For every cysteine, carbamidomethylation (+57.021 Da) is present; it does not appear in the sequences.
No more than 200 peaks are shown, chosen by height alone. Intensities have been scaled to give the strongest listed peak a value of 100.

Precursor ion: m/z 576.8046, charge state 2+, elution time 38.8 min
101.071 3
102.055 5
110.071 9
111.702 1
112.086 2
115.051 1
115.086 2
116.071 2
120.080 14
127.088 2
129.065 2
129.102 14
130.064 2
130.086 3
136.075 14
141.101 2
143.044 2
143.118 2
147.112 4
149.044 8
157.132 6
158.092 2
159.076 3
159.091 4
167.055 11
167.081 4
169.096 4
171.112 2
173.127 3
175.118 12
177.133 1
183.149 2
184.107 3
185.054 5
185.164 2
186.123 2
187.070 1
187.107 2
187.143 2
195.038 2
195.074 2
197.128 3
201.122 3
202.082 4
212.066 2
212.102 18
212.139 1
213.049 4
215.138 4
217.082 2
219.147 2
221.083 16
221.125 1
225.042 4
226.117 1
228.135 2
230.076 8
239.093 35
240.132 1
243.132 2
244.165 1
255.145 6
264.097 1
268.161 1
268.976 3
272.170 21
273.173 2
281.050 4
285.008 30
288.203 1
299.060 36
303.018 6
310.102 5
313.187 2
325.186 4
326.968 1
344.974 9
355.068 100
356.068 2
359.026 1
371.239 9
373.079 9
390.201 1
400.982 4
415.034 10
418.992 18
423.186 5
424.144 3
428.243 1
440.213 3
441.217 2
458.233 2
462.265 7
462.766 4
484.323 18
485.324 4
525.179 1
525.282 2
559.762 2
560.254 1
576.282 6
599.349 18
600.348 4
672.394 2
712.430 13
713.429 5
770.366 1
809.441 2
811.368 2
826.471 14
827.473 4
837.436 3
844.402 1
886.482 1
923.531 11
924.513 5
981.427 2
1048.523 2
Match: DNPNLDIVPR, 0.99
PTMs: none
Chemical formula: C49H81N15O17
Calculated monoisotopic mass: 1151.5935 Da
Precursor mass error: +1.0 ppm
Bond coverage: 8 of 9
Fragment assignments: 175.118 y1 | 272.170 y2 | 371.239 y3 | 484.323 y4 | 599.349 y5 | 712.430 y6 | 826.471 y7 | 923.531 y8 | 462.265 y8++ | 230.076 b2 | 158.092 y1-NH3 | 255.145 y2-NH3 | 809.441 y7-NH3 | 212.066 b2-H2O | 213.049 b2-NH3 | 310.102 b3-NH3 | 424.144 b4-NH3 | 202.082 a2 | 325.186 PNL internal | 440.213 PNLD internal | 112.086 immonium R-NH3 | 273.173 y2 13C | 441.217 PNLD internal 13C | 462.766 y8++ 13C | 485.324 y4 13C | 600.348 y5 13C | 713.429 y6 13C | 827.473 y7 13C

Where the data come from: For digestion, trypsin was used. Instrument of acquisition: Q Exactive HF-X.